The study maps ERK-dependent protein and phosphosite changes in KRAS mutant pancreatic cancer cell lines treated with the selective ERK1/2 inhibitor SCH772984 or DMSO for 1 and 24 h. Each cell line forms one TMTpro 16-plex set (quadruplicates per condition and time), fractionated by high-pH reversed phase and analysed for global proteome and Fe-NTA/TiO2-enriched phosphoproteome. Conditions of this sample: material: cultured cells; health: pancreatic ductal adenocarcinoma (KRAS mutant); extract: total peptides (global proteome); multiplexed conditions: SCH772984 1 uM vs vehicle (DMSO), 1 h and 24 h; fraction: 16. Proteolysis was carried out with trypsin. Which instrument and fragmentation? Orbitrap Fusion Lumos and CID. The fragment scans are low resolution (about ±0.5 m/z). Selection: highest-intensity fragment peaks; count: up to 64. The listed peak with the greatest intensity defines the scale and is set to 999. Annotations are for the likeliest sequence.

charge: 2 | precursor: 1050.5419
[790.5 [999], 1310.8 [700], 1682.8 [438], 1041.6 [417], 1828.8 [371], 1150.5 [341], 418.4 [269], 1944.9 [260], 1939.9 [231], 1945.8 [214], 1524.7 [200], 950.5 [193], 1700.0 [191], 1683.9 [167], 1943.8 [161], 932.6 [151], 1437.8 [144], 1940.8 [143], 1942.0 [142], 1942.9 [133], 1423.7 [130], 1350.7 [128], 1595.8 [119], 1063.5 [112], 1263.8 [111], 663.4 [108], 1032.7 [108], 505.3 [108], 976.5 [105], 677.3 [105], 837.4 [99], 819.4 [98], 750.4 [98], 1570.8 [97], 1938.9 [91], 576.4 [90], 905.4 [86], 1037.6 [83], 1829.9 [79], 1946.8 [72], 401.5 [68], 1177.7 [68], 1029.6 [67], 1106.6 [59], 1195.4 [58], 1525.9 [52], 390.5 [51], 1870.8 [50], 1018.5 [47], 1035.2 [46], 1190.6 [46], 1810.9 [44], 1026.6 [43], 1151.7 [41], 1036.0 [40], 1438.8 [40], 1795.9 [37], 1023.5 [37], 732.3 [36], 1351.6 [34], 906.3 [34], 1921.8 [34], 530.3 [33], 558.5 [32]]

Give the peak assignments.
m/z 390.5: a1
m/z 418.4: b1
m/z 505.3: b2
m/z 530.3: y4
m/z 558.5: b3-H2O
m/z 576.4: b3
m/z 663.4: b4
m/z 677.3: y5
m/z 732.3: b5-H2O
m/z 750.4: b5
m/z 790.5: y6
m/z 819.4: b6-H2O
m/z 837.4: b6
m/z 905.4: y7
m/z 906.3: y7 M+1
m/z 932.6: b7-H2O
m/z 950.5: b7
m/z 976.5: y8
m/z 1037.6: b8
m/z 1041.6: parent-H2O²⁺
m/z 1063.5: y9
m/z 1106.6: b9-H2O
m/z 1150.5: y10
m/z 1151.7: y10 M+1
m/z 1177.7: b10-H2O
m/z 1263.8: y11
m/z 1310.8: b11
m/z 1350.7: y12
m/z 1351.6: y12 M+1
m/z 1423.7: b12
m/z 1437.8: y13
m/z 1438.8: y13 M+1
m/z 1524.7: y14
m/z 1525.9: y14 M+1
m/z 1570.8: b13
m/z 1595.8: y15
m/z 1682.8: y16
m/z 1683.9: y16 M+1
m/z 1700.0: b14
m/z 1810.9: b15-H2O
m/z 1828.8: b15
m/z 1829.9: b15 M+1

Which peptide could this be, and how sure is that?
(tmtpro)-LSASSSISSADLFEEPR
Estimated probability: 0.99

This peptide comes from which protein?
ADP-ribosylation factor GTPase-activating protein 3 (ARFGAP3, Q9NP61), residues 450 to 466.

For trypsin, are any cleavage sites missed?
Count: 0.